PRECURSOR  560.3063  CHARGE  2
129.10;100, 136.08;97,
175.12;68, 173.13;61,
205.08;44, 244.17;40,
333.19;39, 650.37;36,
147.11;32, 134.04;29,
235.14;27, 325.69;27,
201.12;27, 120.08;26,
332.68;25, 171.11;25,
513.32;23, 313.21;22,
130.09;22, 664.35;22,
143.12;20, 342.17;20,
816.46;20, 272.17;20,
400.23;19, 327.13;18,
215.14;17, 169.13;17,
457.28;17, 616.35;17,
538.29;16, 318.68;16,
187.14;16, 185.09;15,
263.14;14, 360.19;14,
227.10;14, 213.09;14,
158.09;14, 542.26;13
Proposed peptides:
1. TVKQPVYVAD: 99%
PTMs: none | Monoisotopic mass: 1118.5972 Da | Precursor mass error: +0.8 ppm | Share of listed intensity explained: 27% | Backbone bonds with an ion: 5 of 9 | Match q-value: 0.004 | Protein's organism: Mus musculus | Precursor neutral mass: 1118.598 Da | Specificity: one end was not made by the enzyme | Order not fixed by the main ion series: T1-V2, K3-Q4, P5-Y7
Peaks accounted for:
129.10;100 <?>, 136.08;97 <Y immonium>,
175.12;68 <?>, 173.13;61 <a2>,
205.08;44 <y2>, 244.17;40 <?>,
333.19;39 <?>, 650.37;36 <?>,
147.11;32 <?>, 134.04;29 <y1>,
235.14;27 <?>, 325.69;27 <?>,
201.12;27 <b2>, 120.08;26 <?>,
332.68;25 <?>, 171.11;25 <?>,
513.32;23 <?>, 313.21;22 <?>,
130.09;22 <?>, 664.35;22 <?>,
143.12;20 <?>, 342.17;20 <?>,
816.46;20 <b7>, 272.17;20 <?>,
400.23;19 <?>, 327.13;18 <?>,
215.14;17 <?>, 169.13;17 <?>,
457.28;17 <b4>, 616.35;17 <?>,
538.29;16 <?>, 318.68;16 <?>,
187.14;16 <?>, 185.09;15 <?>,
263.14;14 <?>, 360.19;14 <int PVY>,
227.10;14 <?>, 213.09;14 <?>,
158.09;14 <?>, 542.26;13 <?>

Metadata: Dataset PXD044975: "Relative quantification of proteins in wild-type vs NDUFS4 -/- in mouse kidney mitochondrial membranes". The sample comes from Mus musculus. Recorded for this sample: material: kidney mitochondrial membranes; genotype: wild type; health: healthy; time: age 4-5 weeks. For digestion, trypsin was used. The instrument was Q Exactive HF, and the fragmentation method was HCD.